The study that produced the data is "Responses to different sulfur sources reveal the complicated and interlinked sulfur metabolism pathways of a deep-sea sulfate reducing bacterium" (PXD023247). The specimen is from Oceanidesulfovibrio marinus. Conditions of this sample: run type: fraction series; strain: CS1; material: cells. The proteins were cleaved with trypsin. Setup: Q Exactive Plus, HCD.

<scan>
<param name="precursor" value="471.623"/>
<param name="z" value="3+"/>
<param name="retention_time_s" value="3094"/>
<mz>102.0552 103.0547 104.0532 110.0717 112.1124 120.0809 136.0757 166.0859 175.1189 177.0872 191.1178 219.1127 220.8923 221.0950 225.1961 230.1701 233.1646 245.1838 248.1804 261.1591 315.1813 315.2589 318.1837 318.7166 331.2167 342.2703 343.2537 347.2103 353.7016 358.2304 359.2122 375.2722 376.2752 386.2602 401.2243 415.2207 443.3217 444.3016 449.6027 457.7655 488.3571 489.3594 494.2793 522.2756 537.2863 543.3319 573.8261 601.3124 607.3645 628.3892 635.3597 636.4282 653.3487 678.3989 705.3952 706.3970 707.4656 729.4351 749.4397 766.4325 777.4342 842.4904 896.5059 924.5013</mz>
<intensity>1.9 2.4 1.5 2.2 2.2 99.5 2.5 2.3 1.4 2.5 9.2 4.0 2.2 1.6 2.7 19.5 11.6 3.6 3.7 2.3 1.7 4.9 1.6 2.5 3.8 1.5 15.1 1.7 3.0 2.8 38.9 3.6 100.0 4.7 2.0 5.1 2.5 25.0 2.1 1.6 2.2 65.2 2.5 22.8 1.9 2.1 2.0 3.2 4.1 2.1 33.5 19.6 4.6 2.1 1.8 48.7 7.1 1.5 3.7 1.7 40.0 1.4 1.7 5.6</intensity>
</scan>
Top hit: (tmt)-EYLAAFLK(tmt)
Estimated probability: 99%
PTMs: a TMT 6/10/11-plex tag on the N-terminus and a TMT 6/10/11-plex tag on K8
Calculated mass: 1411.8481 Da
Share of listed intensity explained: 81%
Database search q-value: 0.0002
Residues whose order the peaks leave open: none
Peak labels: y1 (376.2752), y2 (489.3594), y2++ (245.1838), y3 (636.4282), y3++ (318.7166), y4 (707.4656), b1 (359.2122), b2 (522.2756), b3 (635.3597), b4 (706.3970), b5 (777.4342), b6 (924.5013), a1 (331.2167), a2 (494.2793), a3 (607.3645), a4 (678.3989), a5 (749.4397), a6 (896.5059), internal AF-CO (191.1178), internal AF (219.1127), internal FL-CO (233.1646), internal FL (261.1591), imm. E (102.0552), imm. F (120.0809), imm. Y (136.0757), cleaved tag (230.1701)